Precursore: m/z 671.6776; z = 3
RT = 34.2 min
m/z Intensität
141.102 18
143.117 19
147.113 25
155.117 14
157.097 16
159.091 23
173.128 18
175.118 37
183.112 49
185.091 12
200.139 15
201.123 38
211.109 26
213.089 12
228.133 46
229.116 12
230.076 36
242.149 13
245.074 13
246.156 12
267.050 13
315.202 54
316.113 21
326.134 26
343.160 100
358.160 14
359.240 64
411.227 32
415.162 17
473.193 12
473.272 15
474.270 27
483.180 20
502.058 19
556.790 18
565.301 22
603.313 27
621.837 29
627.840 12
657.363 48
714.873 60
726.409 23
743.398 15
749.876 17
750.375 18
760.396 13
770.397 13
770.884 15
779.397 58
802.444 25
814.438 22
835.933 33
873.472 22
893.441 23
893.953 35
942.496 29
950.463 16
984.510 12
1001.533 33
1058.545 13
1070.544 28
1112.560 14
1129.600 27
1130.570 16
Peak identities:
ion	m/z
y1	175.118
a2	200.139
int(DL-CO)	201.123
b2-NH3	211.109
b2	228.133
int(DL)	229.116
int(ND)	230.076
int(LQ)	242.149
int(ED)	245.074
y2	246.156
int(EE(cam))	316.113
b3-NH3	326.134
b3	343.160
int(DLE)	358.160
y3	359.240
y4	474.270
y5	603.313
y11++	621.837
y12++	714.873
b13++	770.397
y13-NH3++	770.884
y13++	779.397
y7	802.444
y14++	835.933
y15++	893.441
y16++	950.463
y9	1058.545
Match: LNDLEE(cam)ALQQAKEDLAR
Match confidence: 0.80
Other contenders: anything else 0.20
Precursor neutral mass: 2012.011 Da

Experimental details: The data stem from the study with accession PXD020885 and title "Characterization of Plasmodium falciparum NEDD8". Derived from Saccharomyces cerevisiae. Sample details: strain: BY4741; material: anti-HA immunoprecipitate of cell lysate; genotype: rub1 deletion expressing HA-tagged P. falciparum NEDD8; treatment: anti-HA immunoprecipitation; medium: YPD; extract: in-gel tryptic digest. Enzymatic digestion was performed using trypsin. How were the spectra acquired? On Q Exactive HF, using HCD.